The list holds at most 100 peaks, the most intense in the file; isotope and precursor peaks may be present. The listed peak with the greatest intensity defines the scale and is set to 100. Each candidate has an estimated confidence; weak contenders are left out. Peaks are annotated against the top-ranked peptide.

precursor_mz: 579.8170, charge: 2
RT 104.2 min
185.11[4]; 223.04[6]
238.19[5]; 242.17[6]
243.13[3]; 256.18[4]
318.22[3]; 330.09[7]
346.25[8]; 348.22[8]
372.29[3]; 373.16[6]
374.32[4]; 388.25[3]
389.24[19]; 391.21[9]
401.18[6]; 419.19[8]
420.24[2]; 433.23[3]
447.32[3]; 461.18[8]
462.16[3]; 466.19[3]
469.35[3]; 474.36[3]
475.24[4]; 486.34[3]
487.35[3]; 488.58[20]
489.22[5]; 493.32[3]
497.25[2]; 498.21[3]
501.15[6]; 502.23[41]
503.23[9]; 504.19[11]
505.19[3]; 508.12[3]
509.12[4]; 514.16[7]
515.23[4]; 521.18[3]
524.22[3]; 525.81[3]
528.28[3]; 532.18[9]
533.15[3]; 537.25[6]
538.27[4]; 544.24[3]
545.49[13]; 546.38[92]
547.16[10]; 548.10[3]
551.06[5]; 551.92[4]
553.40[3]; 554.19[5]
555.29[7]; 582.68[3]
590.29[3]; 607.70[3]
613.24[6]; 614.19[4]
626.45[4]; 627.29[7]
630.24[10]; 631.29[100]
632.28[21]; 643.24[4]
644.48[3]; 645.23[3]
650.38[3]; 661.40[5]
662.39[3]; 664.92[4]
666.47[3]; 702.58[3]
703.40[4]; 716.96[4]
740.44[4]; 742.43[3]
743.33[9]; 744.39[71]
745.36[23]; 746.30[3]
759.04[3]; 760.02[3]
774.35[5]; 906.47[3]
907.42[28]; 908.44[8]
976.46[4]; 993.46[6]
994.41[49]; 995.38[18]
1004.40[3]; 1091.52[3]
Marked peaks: 498.21: y4 | 627.29: y5 | 740.44: y6 | 256.18: b3 | 419.19: b4 | 532.18: b5 | 661.40: b6 | 774.35: b7 | 401.18: b4-H2O | 514.16: b5-H2O | 643.24: b6-H2O | 391.21: a4 | 504.19: a5 | 420.24: b4 isotope | 533.15: b5 isotope | 662.39: b6 isotope
Rank 1: APSYIEIFGR[+6.0201]
Confidence: likely
Neutral mass: 1157.619 Da

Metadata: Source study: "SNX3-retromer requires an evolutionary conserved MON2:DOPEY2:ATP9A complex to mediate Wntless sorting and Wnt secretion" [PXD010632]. Organism(s): Homo sapiens. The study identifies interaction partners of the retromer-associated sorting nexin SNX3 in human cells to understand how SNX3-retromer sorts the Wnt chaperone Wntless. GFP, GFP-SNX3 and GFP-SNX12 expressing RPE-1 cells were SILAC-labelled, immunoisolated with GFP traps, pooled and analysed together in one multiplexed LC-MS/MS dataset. Conditions of this sample: strain: RPE-1; material: cell lysate; extract: GFP nanotrap immunoprecipitation; silac channels: GFP (light), GFP-SNX3 (medium), GFP-SNX12 (heavy). The enzyme used for digestion was trypsin. Which instrument and fragmentation? LTQ Orbitrap Velos and CID. Fragment tolerance: 0.5 m/z.